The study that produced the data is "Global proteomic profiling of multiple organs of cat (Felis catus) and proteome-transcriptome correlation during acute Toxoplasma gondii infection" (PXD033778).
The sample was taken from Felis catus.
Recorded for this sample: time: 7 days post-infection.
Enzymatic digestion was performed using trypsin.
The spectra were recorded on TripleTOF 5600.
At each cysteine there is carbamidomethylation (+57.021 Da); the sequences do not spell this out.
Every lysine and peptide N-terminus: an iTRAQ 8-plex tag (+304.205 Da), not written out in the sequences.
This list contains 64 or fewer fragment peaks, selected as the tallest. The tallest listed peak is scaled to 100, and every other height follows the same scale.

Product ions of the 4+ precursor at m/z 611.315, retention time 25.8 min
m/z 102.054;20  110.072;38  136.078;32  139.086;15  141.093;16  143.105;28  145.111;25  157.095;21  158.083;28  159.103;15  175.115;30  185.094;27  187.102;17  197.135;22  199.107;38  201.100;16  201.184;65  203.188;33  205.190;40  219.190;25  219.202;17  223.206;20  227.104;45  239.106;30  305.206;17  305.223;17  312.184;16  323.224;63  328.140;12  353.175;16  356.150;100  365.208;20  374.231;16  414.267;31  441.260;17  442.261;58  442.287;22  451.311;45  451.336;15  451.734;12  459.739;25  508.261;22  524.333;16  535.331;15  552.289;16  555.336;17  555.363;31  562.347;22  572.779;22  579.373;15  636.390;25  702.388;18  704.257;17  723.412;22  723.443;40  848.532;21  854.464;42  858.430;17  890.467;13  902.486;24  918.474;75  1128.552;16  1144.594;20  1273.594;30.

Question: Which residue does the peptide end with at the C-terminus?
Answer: Lysine (K)

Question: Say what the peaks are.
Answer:
918.474,b5
442.261,b1
451.311,y1
854.464,y5
723.443,y4
110.072,imm. H
414.267,a1
555.363,b2
1273.594,b8
636.390,y3
459.739,b5(2+)
508.261,b6(2+)
562.347,y2-17
572.779,b7(2+)
102.054,imm. E
702.388,b3
579.373,y2
890.467,a5

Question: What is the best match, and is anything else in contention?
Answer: HIM(+15.99)SEPEEITTMSGQK
Match confidence: 0.99
Other candidates: none

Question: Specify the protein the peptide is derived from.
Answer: Cleavage and polyadenylation specific factor 3 (CPSF3, A0ABI7VQP1), residues 366 to 381.

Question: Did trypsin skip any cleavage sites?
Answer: No, none.

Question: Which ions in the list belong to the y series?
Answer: y1, y2, y3, y4 and y5.